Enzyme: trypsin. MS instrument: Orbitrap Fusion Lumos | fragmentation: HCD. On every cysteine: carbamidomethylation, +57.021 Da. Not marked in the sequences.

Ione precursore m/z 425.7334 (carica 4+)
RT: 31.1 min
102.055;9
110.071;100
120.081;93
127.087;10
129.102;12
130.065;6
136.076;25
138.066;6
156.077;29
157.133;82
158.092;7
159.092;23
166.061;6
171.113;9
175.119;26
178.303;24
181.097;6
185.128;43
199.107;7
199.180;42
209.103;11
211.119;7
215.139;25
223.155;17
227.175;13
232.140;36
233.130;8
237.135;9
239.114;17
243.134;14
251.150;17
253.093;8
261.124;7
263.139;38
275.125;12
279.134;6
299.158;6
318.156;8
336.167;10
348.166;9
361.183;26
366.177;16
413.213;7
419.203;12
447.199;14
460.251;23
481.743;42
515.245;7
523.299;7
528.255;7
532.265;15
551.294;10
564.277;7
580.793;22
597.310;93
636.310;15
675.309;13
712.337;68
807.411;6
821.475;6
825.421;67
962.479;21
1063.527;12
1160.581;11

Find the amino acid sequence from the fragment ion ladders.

In neutral form, the 4+ precursor at m/z 425.7334 has a mass of 1698.904 Da.

Series: y; read from: C-terminus; start: water plus a proton (19.018):
y1 175.119: +156.101 = R
y2 232.140: +57.021 = G
y3 361.183: +129.043 = E
y4 460.251: +99.068 = V
y5 597.310: +137.059 = H
y6 712.337: +115.027 = D
y7 825.421: +113.084 = L/I
y8 962.479: +137.058 = H
y9 1063.527: +101.048 = T
y10 1160.581: +97.054 = P
From the last y ion to the intact peptide (MH+): 539.33 = a gap of unknown composition

From these steps alone: <539.33>PTHLDHVEGR. Any L could be I.

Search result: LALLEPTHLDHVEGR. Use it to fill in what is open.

LALLE accounts for the 539.33 gap (calc. 539.332).
Calculated mass 1698.905 Da; observed 1698.904 Da.

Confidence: 0.99
Fragment matches:
mz,ion
102.055,immonium E
110.071,immonium H
157.133,a2
158.092,y1-NH3
171.113,internal PT-CO
175.119,y1
181.097,y3++
185.128,b2
199.107,internal PT
199.180,internal LL-CO
211.119,internal TH-CO
215.139,internal LE-CO
223.155,internal HL-CO
227.175,internal LL
232.140,y2
237.135,internal HV
239.114,internal TH
243.134,internal LE
251.150,internal HL
253.093,internal DH
299.158,y5++
318.156,internal PTH-H2O
336.167,internal PTH
361.183,y3
366.177,internal HLD
413.213,y7++
460.251,y4
481.743,y8++
532.265,y9++
564.277,internal PTHLD
580.793,y10++
597.310,y5
636.310,y11-H2O++
712.337,y6
807.411,y7-H2O
825.421,y7
962.479,y8
1063.527,y9
1160.581,y10